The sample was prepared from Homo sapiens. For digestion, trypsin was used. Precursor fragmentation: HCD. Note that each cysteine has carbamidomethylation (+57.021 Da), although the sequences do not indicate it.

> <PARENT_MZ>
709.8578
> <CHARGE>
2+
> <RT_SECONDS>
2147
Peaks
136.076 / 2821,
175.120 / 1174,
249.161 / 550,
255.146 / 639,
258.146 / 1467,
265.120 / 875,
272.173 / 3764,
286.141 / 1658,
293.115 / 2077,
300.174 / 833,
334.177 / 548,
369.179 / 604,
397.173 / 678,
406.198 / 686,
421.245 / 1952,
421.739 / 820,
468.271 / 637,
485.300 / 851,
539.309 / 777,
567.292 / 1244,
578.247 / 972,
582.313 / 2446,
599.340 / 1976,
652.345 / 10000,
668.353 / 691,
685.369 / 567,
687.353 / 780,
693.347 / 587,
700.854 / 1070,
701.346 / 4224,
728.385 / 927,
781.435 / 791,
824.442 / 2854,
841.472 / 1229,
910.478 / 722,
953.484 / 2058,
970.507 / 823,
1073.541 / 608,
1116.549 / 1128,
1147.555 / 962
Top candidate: N[Deamidated]GLYEIENGRPR
Confidence in the match: near certain, 99%
Mods: deamidation on N1
Chemical formula: C60H95N19O21
Monoisotopic mass: 1417.6950 Da
Precursor error: +4.3 ppm
Explained intensity: 82%
Protein's organism: Homo sapiens
Order not shown by the fragments: G2-L3, G9-R10
Explained peaks:
| m/z | ion |
|---|---|
| 175.120 | y1 |
| 272.173 | y2 |
| 485.300 | y4 |
| 599.340 | y5 |
| 728.385 | y6 |
| 841.472 | y7 |
| 970.507 | y8 |
| 567.292 | y9++ |
| 652.345 | y11++ |
| 286.141 | b3 |
| 578.247 | b5 |
| 1147.555 | b10 |
| 255.146 | y2-NH3 |
| 468.271 | y4-NH3 |
| 582.313 | y5-NH3 |
| 824.442 | y7-NH3 |
| 953.484 | y8-NH3 |
| 1116.549 | y9-NH3 |
| 258.146 | a3 |
| 700.854 | precursor-H2O++ |
| 701.346 | precursor-NH3++ |
| 265.120 | internal-YE-CO |
| 293.115 | internal-YE |
| 334.177 | internal-GLY |
| 406.198 | internal-LYE |
| 136.076 | immonium Y |